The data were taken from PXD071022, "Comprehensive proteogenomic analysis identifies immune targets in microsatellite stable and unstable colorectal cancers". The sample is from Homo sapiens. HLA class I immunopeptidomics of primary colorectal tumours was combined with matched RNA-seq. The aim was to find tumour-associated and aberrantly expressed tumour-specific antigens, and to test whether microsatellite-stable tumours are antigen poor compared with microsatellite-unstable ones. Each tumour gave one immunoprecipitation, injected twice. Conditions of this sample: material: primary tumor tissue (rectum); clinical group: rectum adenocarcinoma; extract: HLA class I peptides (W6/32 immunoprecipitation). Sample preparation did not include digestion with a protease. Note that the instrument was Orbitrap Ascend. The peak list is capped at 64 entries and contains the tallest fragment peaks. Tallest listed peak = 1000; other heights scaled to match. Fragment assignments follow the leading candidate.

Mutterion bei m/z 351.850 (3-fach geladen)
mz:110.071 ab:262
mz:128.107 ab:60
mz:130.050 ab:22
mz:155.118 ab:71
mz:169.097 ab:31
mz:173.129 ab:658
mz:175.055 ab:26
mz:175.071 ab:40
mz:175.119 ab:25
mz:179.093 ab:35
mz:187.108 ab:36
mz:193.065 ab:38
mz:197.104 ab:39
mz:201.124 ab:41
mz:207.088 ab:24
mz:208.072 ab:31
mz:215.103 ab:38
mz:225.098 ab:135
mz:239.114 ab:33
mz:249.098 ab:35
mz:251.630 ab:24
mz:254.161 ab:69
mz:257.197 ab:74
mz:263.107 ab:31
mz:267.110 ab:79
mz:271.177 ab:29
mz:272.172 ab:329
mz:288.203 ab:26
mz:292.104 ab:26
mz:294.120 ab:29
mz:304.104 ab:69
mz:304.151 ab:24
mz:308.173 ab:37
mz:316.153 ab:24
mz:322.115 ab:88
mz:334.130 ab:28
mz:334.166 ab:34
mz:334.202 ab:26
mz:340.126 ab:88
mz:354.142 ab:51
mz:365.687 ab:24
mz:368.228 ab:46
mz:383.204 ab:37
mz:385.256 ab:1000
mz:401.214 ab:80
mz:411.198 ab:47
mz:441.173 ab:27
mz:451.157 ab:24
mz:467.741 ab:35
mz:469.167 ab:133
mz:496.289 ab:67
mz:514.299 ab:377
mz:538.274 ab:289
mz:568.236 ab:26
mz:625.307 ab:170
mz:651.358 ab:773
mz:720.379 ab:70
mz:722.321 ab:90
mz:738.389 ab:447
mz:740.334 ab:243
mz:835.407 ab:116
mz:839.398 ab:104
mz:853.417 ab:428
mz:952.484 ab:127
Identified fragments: y2 +RL = 288.203, y3 +P = 385.256, y4 +E = 514.299, y5 +H = 651.358, y6 +S = 738.389, y7 +D = 853.417, y8 +V = 952.484, b2 +TV = 201.124, b3 +D = 316.153, y2-NH3 = 271.177, y3-NH3 = 368.228, y4-H2O = 496.289, y6-H2O = 720.379, y7-H2O = 835.407, y8-H2O 2+ = 467.741, a2 = 173.129, internal VD-CO = 187.108, internal SH-CO = 197.104, internal SH-H2O = 207.088, internal VD = 215.103, internal SH = 225.098, internal HE-CO = 239.114, internal HE-H2O = 249.098, internal PR = 254.161, internal HE = 267.110, internal DSH-H2O = 322.115, internal DSH = 340.126, internal SHE = 354.142, internal EPR = 383.204, internal DSHE = 469.167, immonium H = 110.071
Top candidate: TVDSHEPRL
Assignment confidence: high
Formula: C44H72N14O16
Theoretical neutral mass: 1052.5251 Da
Share of listed intensity explained: 71%
Backbone bonds with an ion: 7 of 8
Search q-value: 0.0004
Species: Homo sapiens
Observed mass: 1052.528 Da
Order not shown by the fragments: R8-L9